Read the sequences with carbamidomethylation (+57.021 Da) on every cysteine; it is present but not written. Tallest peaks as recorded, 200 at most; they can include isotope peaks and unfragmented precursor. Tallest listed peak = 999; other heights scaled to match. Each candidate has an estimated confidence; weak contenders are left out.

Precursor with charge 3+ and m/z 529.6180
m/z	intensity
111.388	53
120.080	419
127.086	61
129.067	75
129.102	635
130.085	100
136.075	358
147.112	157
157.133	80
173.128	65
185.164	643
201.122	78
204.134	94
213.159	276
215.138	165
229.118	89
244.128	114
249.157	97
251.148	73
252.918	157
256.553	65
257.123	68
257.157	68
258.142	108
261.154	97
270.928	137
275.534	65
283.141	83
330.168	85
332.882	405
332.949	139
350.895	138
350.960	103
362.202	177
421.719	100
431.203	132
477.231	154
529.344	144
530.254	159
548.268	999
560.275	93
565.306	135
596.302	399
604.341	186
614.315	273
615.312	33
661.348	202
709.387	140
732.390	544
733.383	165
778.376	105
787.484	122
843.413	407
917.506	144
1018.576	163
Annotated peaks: 147.112 y1 | 362.202 y3 | 477.231 y4 | 548.268 y5 | 661.348 y6 | 732.390 y7 | 614.315 b5 | 129.102 y1-H2O | 130.085 y1-NH3 | 258.142 y2-NH3 | 421.719 y8-H2O(2+) | 596.302 b5-H2O | 709.387 b6-H2O | 215.138 a2
Proposed sequence: ELKNEIQAIADSQK, confident
Modified residues: none | Measured neutral mass: 1585.832 Da

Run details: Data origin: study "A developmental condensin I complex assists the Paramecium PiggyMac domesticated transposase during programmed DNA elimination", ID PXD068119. Sample organism: Paramecium tetraurelia. Enzymatic digestion was performed using trypsin. Spectra were acquired on timsTOF Pro 2.